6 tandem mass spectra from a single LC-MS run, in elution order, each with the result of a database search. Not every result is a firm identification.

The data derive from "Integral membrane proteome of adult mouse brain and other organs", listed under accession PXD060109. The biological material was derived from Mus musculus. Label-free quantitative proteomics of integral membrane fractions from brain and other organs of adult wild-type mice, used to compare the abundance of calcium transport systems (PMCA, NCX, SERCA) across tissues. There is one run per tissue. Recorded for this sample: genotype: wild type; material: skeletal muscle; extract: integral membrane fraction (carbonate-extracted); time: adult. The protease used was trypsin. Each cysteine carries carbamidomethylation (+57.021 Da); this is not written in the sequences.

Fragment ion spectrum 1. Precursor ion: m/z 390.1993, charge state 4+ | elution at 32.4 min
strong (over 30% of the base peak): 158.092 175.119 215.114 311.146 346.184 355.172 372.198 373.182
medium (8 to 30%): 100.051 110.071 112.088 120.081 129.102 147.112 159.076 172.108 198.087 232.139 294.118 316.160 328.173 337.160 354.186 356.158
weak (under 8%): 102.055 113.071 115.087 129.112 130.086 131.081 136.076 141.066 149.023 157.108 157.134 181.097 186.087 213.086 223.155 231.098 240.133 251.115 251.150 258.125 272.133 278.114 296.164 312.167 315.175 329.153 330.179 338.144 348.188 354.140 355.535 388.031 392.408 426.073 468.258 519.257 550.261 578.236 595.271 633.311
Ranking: unassigned

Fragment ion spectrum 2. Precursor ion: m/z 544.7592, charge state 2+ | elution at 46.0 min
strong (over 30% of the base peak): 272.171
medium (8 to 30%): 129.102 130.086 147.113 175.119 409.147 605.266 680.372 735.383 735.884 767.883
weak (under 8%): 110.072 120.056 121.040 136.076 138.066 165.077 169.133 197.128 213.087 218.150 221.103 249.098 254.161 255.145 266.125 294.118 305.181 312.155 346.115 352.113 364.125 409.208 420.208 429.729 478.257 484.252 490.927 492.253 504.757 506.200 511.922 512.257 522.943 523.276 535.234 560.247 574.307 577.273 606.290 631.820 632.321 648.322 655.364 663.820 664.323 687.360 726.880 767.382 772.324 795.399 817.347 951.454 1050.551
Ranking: no peptide assigned

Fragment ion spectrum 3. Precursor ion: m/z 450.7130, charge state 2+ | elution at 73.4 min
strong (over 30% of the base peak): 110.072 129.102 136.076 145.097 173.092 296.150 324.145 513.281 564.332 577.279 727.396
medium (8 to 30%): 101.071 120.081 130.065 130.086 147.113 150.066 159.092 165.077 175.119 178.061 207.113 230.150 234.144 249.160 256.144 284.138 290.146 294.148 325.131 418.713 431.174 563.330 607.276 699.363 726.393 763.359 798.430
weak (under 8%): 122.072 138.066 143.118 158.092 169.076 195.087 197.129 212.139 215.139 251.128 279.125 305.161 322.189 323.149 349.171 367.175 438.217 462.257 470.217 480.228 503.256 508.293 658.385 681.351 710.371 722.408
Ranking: no reliable match

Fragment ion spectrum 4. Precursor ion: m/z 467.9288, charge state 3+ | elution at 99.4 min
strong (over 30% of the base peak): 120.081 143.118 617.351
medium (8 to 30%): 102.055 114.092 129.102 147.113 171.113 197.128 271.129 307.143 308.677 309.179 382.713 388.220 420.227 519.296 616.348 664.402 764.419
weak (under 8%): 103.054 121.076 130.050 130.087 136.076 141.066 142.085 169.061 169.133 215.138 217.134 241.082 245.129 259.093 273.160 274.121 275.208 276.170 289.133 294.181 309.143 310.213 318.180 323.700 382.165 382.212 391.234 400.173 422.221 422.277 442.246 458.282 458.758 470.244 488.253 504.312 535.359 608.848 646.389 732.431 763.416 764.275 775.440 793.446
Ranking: {"ANDQLKIDIPFK": "85%"}
Peaks accounted for: 147.113 y1 | 294.181 y2 | 391.234 y3 | 504.312 y4 | 732.431 y6 | 608.848 y10++ | 129.102 y1-H2O | 130.087 y1-NH3 | 276.170 y2-H2O | 169.061 b2-NH3 | 120.081 immonium F

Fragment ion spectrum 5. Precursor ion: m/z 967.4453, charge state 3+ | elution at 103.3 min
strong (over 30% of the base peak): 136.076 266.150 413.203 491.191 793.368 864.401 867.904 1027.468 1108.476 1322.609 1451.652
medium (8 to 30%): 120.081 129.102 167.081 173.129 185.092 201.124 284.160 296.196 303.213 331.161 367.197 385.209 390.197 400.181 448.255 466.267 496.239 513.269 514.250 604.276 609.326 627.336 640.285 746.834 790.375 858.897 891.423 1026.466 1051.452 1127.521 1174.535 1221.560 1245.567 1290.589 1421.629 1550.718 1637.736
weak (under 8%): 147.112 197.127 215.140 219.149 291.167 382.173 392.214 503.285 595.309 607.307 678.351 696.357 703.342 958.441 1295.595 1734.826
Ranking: unassigned

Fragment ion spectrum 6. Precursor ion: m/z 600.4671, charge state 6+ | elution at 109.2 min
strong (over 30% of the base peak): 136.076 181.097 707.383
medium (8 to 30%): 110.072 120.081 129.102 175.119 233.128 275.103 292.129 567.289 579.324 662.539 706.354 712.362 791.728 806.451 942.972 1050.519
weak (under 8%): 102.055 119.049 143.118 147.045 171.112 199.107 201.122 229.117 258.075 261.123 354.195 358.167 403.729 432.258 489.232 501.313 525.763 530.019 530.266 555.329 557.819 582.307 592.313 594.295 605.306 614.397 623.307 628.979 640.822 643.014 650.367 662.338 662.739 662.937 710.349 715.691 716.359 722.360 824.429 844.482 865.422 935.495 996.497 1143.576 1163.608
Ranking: no reliable match